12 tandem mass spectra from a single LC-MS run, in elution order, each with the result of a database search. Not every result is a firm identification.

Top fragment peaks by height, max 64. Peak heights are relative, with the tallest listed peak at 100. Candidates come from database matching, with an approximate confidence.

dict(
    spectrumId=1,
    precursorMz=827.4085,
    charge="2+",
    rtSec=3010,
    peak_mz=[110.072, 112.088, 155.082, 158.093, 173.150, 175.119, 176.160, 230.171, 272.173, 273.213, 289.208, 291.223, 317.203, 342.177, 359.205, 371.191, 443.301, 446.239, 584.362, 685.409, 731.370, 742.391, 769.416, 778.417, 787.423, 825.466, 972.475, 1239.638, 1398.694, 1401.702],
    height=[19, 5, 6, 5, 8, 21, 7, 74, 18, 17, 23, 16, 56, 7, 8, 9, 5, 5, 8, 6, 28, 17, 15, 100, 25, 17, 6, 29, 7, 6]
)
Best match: [+229.1629]-SPGLTAS[+79.9663]PTSSPSR (0.98)
Elemental formula: C63[13C]4H114N18[15N]O27P
Calculated monoisotopic mass: 1652.7974 Da
Share of listed intensity explained: 71%
Protein: FHF complex subunit HOOK-interacting protein 1B (Fhip1b, Q3U2I3)
Peak identities: 112.09 is imm R-NH3 | 155.08 is internal-PG | 158.09 is y1-NH3+ | 175.12 is y1+ | 230.17 is intact tag | 289.21 is a1+ | 317.20 is b1+ | 342.18 is y3-NH3+ | 359.21 is y3+ | 446.24 is y4+ | 584.36 is b4+ | 685.41 is b5+ | 731.37 is y7+ | 778.42 is parent-H3PO4++ | 825.47 is b7-H3PO4+ | 972.48 is y10-H3PO4+ | 1239.64 is y13-H3PO4+

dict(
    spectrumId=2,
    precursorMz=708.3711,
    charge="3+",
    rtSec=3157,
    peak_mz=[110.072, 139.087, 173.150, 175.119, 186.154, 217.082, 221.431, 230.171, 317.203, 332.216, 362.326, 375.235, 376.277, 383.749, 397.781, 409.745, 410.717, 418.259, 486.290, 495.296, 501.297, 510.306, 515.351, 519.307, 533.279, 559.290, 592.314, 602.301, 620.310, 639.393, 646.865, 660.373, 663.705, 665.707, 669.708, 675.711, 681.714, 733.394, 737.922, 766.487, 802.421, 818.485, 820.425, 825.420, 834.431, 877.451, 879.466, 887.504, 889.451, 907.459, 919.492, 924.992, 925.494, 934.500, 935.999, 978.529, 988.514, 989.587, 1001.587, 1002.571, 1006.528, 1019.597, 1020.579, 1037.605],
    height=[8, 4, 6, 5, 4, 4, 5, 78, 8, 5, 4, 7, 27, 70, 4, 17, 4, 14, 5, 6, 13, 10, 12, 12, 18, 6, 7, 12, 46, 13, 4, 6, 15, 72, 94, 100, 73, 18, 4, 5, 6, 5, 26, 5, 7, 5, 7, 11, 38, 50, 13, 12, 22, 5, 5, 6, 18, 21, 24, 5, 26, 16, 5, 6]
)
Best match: [+229.1629]-SSESLSSVPSS[+79.9663]PHRK[+229.1629] (0.98)
Elemental formula: C81[13C]8H150N23[15N]2O32P
Calculated monoisotopic mass: 2122.0825 Da
Share of listed intensity explained: 56%
Protein: Protein DOP1B (Dop1b, Q3UHQ6)
Peak identities: 110.07 is imm H | 217.08 is internal-SE | 230.17 is intact tag | 317.20 is b1+ | 375.24 is y4-NH3++ | 376.28 is y1+ | 383.75 is y4++ | 418.26 is y5-H3PO4++ | 510.31 is y7-H3PO4++ | 515.35 is y2-NH3+ | 533.28 is b3+ | 559.29 is y7++ | 592.31 is a4+ | 602.30 is b4-H2O+ | 620.31 is b4+ | 646.87 is y10-H3PO4++ | 675.71 is parent-H3PO4+++ | 733.39 is b5+ | 766.49 is y4+ | 802.42 is b6-H2O+ | 820.43 is b6+ | 825.42 is b14-H3PO4++ | 879.47 is a7+ | 889.45 is b7-H2O+ | 907.46 is b7+ | 978.53 is a8+ | 988.51 is b8-H2O+ | 1006.53 is b8+ | 1019.60 is y7-H3PO4+

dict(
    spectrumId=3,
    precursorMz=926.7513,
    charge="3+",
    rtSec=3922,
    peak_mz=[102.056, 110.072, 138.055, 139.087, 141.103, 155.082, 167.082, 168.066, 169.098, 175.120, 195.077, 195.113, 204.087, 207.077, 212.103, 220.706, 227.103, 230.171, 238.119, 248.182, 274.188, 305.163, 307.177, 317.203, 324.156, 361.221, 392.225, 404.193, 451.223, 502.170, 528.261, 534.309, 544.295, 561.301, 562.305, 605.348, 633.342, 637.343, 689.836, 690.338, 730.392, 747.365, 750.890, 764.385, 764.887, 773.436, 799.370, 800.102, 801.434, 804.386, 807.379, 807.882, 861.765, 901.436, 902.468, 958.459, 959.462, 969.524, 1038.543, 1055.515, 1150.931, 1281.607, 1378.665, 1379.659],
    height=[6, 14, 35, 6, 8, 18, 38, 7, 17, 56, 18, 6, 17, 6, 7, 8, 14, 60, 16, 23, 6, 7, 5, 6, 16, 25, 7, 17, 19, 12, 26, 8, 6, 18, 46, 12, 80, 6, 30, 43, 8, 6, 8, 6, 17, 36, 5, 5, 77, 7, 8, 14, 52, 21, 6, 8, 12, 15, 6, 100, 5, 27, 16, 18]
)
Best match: [+229.1629]-SSGTAPAPAS[+79.9663]PS[+79.9663]PPEPGPGGEAESVR (0.99)
Elemental formula: C108[13C]4H179N30[15N]O47P2
Calculated monoisotopic mass: 2777.2149 Da
Share of listed intensity explained: 70%
Protein: Spastin (Spast, Q9QYY8)
Peak identities: 102.06 is imm E | 141.10 is internal-AP-CO | 155.08 is internal-PG | 169.10 is internal-AP | 175.12 is y1+ | 195.11 is internal-PP | 212.10 is internal-GPG | 227.10 is internal-PE | 230.17 is intact tag | 274.19 is y2+ | 317.20 is b1+ | 324.16 is internal-PPE | 361.22 is y3+ | 451.22 is y9++ | 528.26 is y11++ | 534.31 is a4+ | 544.30 is b4-H2O+ | 561.30 is y5+ | 562.31 is b4+ | 605.35 is a5+ | 633.34 is b5+ | 689.84 is y14++ | 690.34 is y6+ | 730.39 is b6+ | 747.37 is y7+ | 773.44 is a7+ | 801.43 is b7+ | 804.39 is y8+ | 901.44 is y9+ | 958.46 is y10+ | 969.52 is b9+ | 1038.54 is b10-H3PO4+ | 1055.52 is y11+ | 1281.61 is y13+ | 1378.67 is y14+ | 1379.66 is y14+ isotope

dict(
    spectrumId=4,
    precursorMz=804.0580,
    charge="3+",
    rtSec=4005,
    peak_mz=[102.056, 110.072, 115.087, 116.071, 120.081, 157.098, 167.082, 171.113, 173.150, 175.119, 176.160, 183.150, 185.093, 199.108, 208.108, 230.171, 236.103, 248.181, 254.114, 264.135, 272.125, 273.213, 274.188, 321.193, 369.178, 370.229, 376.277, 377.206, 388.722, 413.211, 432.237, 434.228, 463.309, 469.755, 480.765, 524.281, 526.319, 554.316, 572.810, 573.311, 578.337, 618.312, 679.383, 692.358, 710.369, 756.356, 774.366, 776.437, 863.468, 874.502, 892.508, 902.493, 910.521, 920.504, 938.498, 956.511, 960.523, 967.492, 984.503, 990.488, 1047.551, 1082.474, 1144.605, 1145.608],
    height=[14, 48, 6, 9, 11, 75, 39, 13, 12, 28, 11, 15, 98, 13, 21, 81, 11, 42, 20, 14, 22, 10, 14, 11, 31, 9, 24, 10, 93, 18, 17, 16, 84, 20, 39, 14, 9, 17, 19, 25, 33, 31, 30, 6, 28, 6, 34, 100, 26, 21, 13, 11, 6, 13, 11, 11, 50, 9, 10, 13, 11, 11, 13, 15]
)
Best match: [+229.1629]-M[+15.9949]GPSSS[+79.9663]PIPSPSPSPTDSK[+229.1629] (0.75); [+229.1629]-M[+15.9949]GPSS[+79.9663]SPIPSPSPSPTDSK[+229.1629] (0.20)
The fragments leave the site open.
Protein: Protein kinase C gamma type (Prkcg, P63318)
Peak identities under the best match: 157.10 is internal-PS-CO | 167.08 is internal-PS-H2O | 171.11 is internal-PT-CO | 185.09 is internal-PS | 199.11 is internal-PT | 230.17 is intact tag | 254.11 is internal-PSS-H2O | 272.13 is internal-PSS | 369.18 is internal-PSPS | 370.23 is b2-CH4SO+ | 376.28 is y1+ | 377.21 is b1+ | 388.72 is y5++ | 432.24 is y6++ | 434.23 is b2+ | 463.31 is y2+ | 480.77 is y7++ | 524.28 is y8++ | 554.32 is b4-CH4SO+ | 572.81 is y9++ | 573.31 is y9++ isotope | 578.34 is y3+ | 618.31 is b4+ | 679.38 is y4+ | 774.37 is b6-H3PO4+ | 776.44 is y5+ | 863.47 is y6+ | 960.52 is y7+ | 984.50 is b8-H3PO4+ | 1047.55 is y8+ | 1082.47 is b8+ | 1144.61 is y9+ | 1145.61 is y9+ isotope

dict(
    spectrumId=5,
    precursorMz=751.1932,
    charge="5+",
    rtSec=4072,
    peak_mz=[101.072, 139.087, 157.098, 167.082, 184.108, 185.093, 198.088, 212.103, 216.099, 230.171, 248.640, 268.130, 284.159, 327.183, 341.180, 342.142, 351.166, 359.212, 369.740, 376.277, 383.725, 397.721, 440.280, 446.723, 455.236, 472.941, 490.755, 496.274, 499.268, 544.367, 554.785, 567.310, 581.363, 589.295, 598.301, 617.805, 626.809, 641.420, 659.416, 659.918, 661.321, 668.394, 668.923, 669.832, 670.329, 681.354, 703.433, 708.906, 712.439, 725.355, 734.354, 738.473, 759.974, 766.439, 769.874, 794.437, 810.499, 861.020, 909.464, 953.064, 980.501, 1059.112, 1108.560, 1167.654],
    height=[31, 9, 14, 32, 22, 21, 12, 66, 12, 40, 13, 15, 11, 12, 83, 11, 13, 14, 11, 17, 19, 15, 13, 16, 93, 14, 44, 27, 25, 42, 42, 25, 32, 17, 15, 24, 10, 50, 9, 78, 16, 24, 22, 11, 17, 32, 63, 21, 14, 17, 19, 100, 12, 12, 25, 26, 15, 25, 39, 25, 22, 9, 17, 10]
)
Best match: [+229.1629]-EHANIDAQSGSQAPNPSTTISPGK[+229.1629]S[+79.9663]PPPAK[+229.1629] (0.95)
Elemental formula: C150[13C]12H263N41[15N]3O55P
Calculated monoisotopic mass: 3750.9187 Da
Share of listed intensity explained: 85%
Protein: NAD-dependent protein deacetylase sirtuin-2 (Sirt2, Q8VDQ8)
Peak identities: 101.07 is imm Q | 157.10 is internal-PS-CO | 167.08 is internal-PS-H2O | 184.11 is internal-PN-CO | 185.09 is internal-PS | 198.09 is internal-QS-H2O | 212.10 is internal-PN | 216.10 is internal-QS | 230.17 is intact tag | 248.64 is b2++ | 284.16 is b3++ | 341.18 is b4++ | 359.21 is b1+ | 369.74 is y5++ | 376.28 is y1+ | 397.72 is b5++ | 446.72 is b6-NH3++ | 455.24 is b6++ | 472.94 is y9+++ | 490.76 is b7++ | 496.27 is b2+ | 544.37 is y3+ | 554.79 is b8++ | 567.31 is b3+ | 589.30 is b9-H2O++ | 598.30 is b9++ | 617.81 is b10-H2O++ | 626.81 is b10++ | 641.42 is y4+ | 659.92 is y9-H3PO4++ | 661.32 is b11-H2O++ | 670.33 is b11++ | 681.35 is b4+ | 703.43 is y10-H3PO4++ | 708.91 is y9++ | 725.36 is b12-H2O++ | 734.35 is b12++ | 738.47 is y5+ | 759.97 is y11-H3PO4++ | 766.44 is a5+ | 769.87 is b13++ | 794.44 is b5+ | 810.50 is y12-H3PO4++ | 861.02 is y13-H3PO4++ | 909.46 is b6+ | 953.06 is y15-H3PO4++ | 980.50 is b7+ | 1108.56 is b8+

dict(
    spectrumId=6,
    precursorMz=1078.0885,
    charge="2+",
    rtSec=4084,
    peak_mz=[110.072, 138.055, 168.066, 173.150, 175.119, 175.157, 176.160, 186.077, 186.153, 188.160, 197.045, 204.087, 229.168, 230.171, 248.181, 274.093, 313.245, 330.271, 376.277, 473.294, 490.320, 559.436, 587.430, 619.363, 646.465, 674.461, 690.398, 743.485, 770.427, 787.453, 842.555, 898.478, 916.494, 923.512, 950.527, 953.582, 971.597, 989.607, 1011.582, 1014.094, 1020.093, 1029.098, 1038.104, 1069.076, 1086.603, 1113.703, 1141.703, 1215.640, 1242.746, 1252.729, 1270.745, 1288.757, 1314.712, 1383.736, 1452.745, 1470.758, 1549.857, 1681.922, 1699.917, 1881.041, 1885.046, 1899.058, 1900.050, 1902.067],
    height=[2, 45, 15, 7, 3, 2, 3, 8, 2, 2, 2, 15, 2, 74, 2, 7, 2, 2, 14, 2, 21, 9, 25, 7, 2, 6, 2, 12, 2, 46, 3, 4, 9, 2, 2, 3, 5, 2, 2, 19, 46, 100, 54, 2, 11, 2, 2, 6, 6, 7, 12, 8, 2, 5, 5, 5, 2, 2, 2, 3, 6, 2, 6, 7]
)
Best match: [+229.1629]-K[+229.1629]SS[+79.9663]VEGLEPAENK[+229.1629] (0.99)
Elemental formula: C82[13C]12H159N19[15N]3O32P
Calculated monoisotopic mass: 2154.1542 Da
Share of listed intensity explained: 56%
Protein: Signal recognition particle 14 kDa protein (Srp14, P16254)
Peak identities: 230.17 is intact tag | 376.28 is y1+ | 473.29 is y2-NH3+ | 490.32 is y2+ | 559.44 is a1+ | 587.43 is b1+ | 619.36 is y3+ | 646.47 is a2+ | 674.46 is b2+ | 690.40 is y4+ | 743.49 is b3-H3PO4+ | 770.43 is y5-NH3+ | 787.45 is y5+ | 842.56 is b4-H3PO4+ | 898.48 is y6-H2O+ | 916.49 is y6+ | 971.60 is b5-H3PO4+ | 1029.10 is parent-H3PO4++ | 1069.08 is parent-H2O++ | 1086.60 is y8+ | 1141.70 is b7-H3PO4+ | 1215.64 is y9+ | 1270.75 is b8-H3PO4+ | 1314.71 is y10+ | 1383.74 is y11-H3PO4+ | 1470.76 is y12-H3PO4+ | 1681.92 is b12-H3PO4+

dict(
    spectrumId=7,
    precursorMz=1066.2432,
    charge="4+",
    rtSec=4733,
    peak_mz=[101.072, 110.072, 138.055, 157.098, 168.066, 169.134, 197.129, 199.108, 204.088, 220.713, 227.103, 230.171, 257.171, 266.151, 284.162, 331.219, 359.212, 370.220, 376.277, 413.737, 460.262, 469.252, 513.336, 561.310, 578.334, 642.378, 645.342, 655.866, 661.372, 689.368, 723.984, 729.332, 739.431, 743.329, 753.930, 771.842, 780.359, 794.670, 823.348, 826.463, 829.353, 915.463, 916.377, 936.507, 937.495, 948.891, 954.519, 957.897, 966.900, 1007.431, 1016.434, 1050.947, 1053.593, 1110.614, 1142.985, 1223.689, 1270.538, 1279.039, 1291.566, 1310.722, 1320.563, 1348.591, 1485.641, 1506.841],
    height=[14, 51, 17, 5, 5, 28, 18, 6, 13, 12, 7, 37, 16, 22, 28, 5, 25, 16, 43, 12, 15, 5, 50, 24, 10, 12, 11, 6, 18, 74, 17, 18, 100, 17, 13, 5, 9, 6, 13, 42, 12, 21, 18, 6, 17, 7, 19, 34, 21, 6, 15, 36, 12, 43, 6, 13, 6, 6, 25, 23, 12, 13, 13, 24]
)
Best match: [+229.1629]-ETTQPETC[+57.0215]DGHGC[+57.0215]ETVS[+79.9663]PSNSATPVSLGVQSPEHK[+229.1629] (0.80); [+229.1629]-ETTQPETC[+57.0215]DGHGC[+57.0215]ETVSPS[+79.9663]NSATPVSLGVQSPEHK[+229.1629] (0.10)
The fragments leave the site open.
Protein: Ankyrin-2 (Ank2, Q8C8R3)
Peak identities under the best match: 101.07 is imm Q | 110.07 is imm H | 157.10 is internal-GV | 169.13 is internal-PV-CO | 197.13 is internal-PV | 199.11 is internal-TP | 227.10 is internal-PE | 230.17 is intact tag | 257.17 is y2++ | 266.15 is internal-PVS-H2O | 284.16 is internal-PVS | 331.22 is a1+ | 359.21 is b1+ | 370.22 is y4++ | 376.28 is y1+ | 413.74 is y5++ | 460.26 is b2+ | 469.25 is y6-NH3++ | 513.34 is y2+ | 561.31 is b3+ | 642.38 is y3+ | 655.87 is y10++ | 661.37 is a4+ | 689.37 is b4+ | 739.43 is y4+ | 743.33 is b11++ | 753.93 is y12++ | 771.84 is b12++ | 826.46 is y5+ | 915.46 is b6+ | 916.38 is b14++ | 936.51 is y6-H2O+ | 937.50 is y6-NH3+ | 954.52 is y6+ | 957.90 is b15-H2O++ | 966.90 is b15++ | 1007.43 is b16-H2O++ | 1016.43 is b16++ | 1050.95 is b17-H3PO4++ | 1053.59 is y7+ | 1110.61 is y8+ | 1142.99 is b19-H3PO4++ | 1223.69 is y9+ | 1279.04 is b22-H3PO4++ | 1291.57 is b9+ | 1310.72 is y10+ | 1348.59 is b10+ | 1485.64 is b11+ | 1506.84 is y12+

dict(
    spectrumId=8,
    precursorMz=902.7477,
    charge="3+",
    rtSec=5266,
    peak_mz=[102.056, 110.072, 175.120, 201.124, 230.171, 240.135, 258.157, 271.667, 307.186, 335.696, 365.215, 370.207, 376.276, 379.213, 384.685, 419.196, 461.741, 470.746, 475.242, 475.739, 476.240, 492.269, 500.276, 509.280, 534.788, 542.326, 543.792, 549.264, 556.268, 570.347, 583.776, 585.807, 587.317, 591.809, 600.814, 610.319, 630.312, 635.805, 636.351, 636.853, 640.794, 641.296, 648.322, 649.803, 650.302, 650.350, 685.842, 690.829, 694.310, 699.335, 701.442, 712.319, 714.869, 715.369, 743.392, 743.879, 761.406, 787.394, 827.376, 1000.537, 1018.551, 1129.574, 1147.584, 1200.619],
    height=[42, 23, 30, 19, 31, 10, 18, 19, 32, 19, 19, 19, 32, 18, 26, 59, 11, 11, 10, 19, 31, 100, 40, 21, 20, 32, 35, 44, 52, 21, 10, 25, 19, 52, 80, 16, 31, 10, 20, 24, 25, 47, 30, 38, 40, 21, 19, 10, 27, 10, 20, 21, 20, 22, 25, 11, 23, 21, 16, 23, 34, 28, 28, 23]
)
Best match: [+229.1629]-RSS[+79.9663]AGSLESNVEGSIISS[+79.9663]PHM[+15.9949]R (0.65); [+229.1629]-RS[+79.9663]SAGSLESNVEGSIISS[+79.9663]PHM[+15.9949]R (0.20); [+229.1629]-RSS[+79.9663]AGSLESNVEGSIIS[+79.9663]SPHM[+15.9949]R (0.10)
The fragments leave the site open.
Protein: IQ motif and Sec7 domain 1 (Iqsec1, E9PUA3)
Peak identities under the best match: 102.06 is imm E | 110.07 is imm H | 175.12 is y1+ | 201.12 is internal-SL | 230.17 is intact tag | 258.16 is y2-CH4SO+ | 271.67 is b3-H3PO4++ | 307.19 is b4-H3PO4++ | 335.70 is b5-H3PO4++ | 379.21 is b6-H3PO4++ | 384.69 is b5++ | 419.20 is b6-H2O++ | 475.74 is b7-H2O++ | 492.27 is y4-CH4SO+ | 500.28 is b8-H3PO4++ | 542.33 is b3-H3PO4+ | 543.79 is b9-H3PO4++ | 549.26 is b8++ | 556.27 is y4+ | 583.78 is b9-H2O++ | 600.81 is b10-H3PO4++ | 640.79 is b10-H2O++ | 649.80 is b10++ | 650.30 is b10++ isotope | 650.35 is b11-H3PO4++ | 690.83 is b11-NH3++ | 694.31 is b4-NH3+ | 699.34 is b11++ | 712.32 is y6-H3PO4+ | 714.87 is b12-H3PO4++ | 715.37 is b12-H3PO4++ isotope | 827.38 is b14-NH3++ | 1200.62 is b10-H3PO4+

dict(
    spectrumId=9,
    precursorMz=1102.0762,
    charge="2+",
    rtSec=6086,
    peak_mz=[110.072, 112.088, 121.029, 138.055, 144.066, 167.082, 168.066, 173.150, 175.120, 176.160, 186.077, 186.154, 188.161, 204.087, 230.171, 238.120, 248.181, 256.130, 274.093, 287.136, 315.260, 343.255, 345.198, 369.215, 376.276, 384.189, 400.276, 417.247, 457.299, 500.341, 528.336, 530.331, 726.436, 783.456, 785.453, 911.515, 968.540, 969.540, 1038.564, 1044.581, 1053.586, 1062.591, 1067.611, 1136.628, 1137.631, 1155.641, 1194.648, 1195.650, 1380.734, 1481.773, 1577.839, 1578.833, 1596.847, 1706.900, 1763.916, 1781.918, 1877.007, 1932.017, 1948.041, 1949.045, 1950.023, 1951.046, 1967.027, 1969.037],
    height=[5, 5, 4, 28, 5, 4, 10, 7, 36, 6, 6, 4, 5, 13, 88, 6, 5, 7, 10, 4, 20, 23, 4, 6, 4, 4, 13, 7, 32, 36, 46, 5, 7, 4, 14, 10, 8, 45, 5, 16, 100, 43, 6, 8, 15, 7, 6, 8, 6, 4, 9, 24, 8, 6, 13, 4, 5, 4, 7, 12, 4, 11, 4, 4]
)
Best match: [+229.1629]-LGGAPTGQGVS[+79.9663]PSPSAILER (0.98)
Elemental formula: C89[13C]4H157N25[15N]O33P
Calculated monoisotopic mass: 2202.1249 Da
Share of listed intensity explained: 54%
Protein: SRC kinase signaling inhibitor 1 (Srcin1, Q9QWI6)
Peak identities: 112.09 is imm R-NH3 | 175.12 is y1+ | 230.17 is intact tag | 238.12 is internal-PTG-H2O | 256.13 is internal-PTG | 287.14 is y2-NH3+ | 315.26 is a1+ | 343.26 is b1+ | 369.22 is internal-PSAI | 384.19 is internal-PTGQ | 400.28 is b2+ | 417.25 is y3+ | 457.30 is b3+ | 500.34 is a4+ | 528.34 is b4+ | 530.33 is y4+ | 726.44 is b6+ | 783.46 is b7+ | 785.45 is y7+ | 911.52 is b8+ | 968.54 is b9+ | 969.54 is y9+ | 1038.56 is y10-H3PO4+ | 1067.61 is b10+ | 1136.63 is b11-H3PO4+ | 1137.63 is y11-H3PO4+ | 1194.65 is y12-H3PO4+ | 1195.65 is y12-H3PO4+ isotope | 1577.84 is y16-H3PO4+

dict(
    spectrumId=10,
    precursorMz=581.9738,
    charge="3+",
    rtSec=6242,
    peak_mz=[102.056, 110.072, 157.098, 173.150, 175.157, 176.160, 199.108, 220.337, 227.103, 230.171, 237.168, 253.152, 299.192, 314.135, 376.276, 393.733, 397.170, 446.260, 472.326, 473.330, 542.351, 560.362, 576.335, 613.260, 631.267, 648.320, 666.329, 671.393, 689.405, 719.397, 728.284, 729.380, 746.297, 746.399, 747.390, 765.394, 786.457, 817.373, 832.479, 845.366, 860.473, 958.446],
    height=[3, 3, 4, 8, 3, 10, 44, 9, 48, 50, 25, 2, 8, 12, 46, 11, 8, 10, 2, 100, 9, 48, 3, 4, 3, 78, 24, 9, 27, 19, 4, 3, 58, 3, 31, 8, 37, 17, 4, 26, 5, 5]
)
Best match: [+229.1629]-S[+79.9663]FSDVLPESPK[+229.1629] (0.99)
Elemental formula: C70[13C]8H125N14[15N]2O26P
Calculated monoisotopic mass: 1742.8898 Da
Share of listed intensity explained: 86%
Protein: GTPase-activating Rap/Ran-GAP domain-like protein 3 (Garnl3, Q3V0G7)
Peak identities: 102.06 is imm E | 199.11 is internal-PE-CO | 227.10 is internal-PE | 230.17 is intact tag | 237.17 is y2++ | 314.14 is internal-PES | 376.28 is y1+ | 393.73 is y5++ | 397.17 is b1+ | 446.26 is b2-H3PO4+ | 473.33 is y2+ | 542.35 is y3-H2O+ | 560.36 is y3+ | 613.26 is b3-H2O+ | 631.27 is b3+ | 648.32 is b4-H3PO4+ | 671.39 is y4-H2O+ | 689.41 is y4+ | 728.28 is b4-H2O+ | 746.30 is b4+ | 747.39 is b5-H3PO4+ | 786.46 is y5+ | 817.37 is a5+ | 845.37 is b5+ | 860.47 is b6-H3PO4+ | 958.45 is b6+

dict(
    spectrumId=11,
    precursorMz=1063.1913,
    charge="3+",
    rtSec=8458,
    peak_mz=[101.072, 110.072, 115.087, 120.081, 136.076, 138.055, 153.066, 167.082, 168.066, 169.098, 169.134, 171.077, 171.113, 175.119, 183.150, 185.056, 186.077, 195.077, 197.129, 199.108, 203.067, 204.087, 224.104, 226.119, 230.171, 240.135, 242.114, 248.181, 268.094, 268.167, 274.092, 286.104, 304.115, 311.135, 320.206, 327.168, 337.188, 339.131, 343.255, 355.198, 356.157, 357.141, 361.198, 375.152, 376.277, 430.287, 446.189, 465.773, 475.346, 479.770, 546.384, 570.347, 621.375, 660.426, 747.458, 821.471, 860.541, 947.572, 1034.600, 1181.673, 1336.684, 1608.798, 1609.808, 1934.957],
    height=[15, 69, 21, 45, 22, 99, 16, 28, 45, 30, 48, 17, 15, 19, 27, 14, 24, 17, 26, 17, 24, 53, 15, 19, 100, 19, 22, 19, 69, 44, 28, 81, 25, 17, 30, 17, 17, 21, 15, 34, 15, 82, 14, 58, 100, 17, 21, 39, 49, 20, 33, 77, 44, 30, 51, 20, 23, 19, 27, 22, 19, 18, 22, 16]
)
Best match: [+229.1629]-LSAS[+79.9663]PPGHPTPIDGGASPQFDLDVFISR (0.90)
Elemental formula: C137[13C]4H217N35[15N]O46P
Calculated monoisotopic mass: 3186.5590 Da
Share of listed intensity explained: 24%
Protein: Mitogen-activated protein kinase 4 (Mapk4, Q6P5G0)
Peak identities: 101.07 is imm Q | 110.07 is imm H | 120.08 is imm F | 175.12 is y1+ | 230.17 is intact tag | 343.26 is b1+ | 430.29 is b2+ | 479.77 is b8-H3PO4++ | 570.35 is b4-H3PO4+ | 621.38 is y5+ | 821.47 is b7-H3PO4+ | 1336.68 is y11+ | 1608.80 is y15+ | 1609.81 is y15+ isotope

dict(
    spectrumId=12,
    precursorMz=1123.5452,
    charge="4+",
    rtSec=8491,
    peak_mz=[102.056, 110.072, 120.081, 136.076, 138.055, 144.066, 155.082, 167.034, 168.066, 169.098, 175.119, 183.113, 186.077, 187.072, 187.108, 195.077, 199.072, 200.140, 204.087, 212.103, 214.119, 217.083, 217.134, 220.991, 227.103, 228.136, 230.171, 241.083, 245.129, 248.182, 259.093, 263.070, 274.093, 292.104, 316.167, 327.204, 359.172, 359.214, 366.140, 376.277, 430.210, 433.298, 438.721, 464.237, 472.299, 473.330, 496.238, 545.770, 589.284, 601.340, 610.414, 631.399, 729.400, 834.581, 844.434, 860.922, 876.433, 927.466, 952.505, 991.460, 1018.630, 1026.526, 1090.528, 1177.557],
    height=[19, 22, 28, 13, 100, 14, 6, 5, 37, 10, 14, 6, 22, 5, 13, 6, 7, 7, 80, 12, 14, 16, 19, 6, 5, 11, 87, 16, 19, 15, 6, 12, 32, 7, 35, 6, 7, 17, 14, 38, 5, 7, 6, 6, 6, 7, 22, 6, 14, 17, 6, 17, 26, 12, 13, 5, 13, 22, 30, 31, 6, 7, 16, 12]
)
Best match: [+229.1629]-ELEQM[+15.9949]DVSSEVNIVNPFALEPTTLDNEDS[+79.9663]DTK[+229.1629]K[+229.1629] (0.55); [+229.1629]-ELEQM[+15.9949]DVSSEVNIVNPFALEPT[+79.9663]TLDNEDSDTK[+229.1629]K[+229.1629] (0.15); [+229.1629]-ELEQM[+15.9949]DVSSEVNIVNPFALEPTT[+79.9663]LDNEDSDTK[+229.1629]K[+229.1629] (0.15)
The fragments leave the site open.
Protein: Excitatory amino acid transporter 3 (Slc1a1, P51906)
Peak identities under the best match: 102.06 is imm E | 120.08 is imm F | 230.17 is intact tag | 316.17 is internal-PFA | 327.20 is internal-VNI | 359.17 is internal-NPF | 359.21 is b1+ | 376.28 is y1+ | 430.21 is internal-NPFA | 472.30 is b2+ | 601.34 is b3+ | 729.40 is b4+ | 834.58 is y3+ | 876.43 is b5+ | 927.47 is b6-CH4SO+ | 952.51 is y13-H3PO4++ | 991.46 is b6+ | 1018.63 is y5-H3PO4+ | 1026.53 is b7-CH4SO+ | 1090.53 is b7+ | 1177.56 is b8+

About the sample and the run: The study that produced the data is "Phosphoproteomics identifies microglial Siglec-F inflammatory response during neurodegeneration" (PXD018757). The biological source of the sample is Mus musculus. Digestion: trypsin. Fragmentation was carried out by HCD.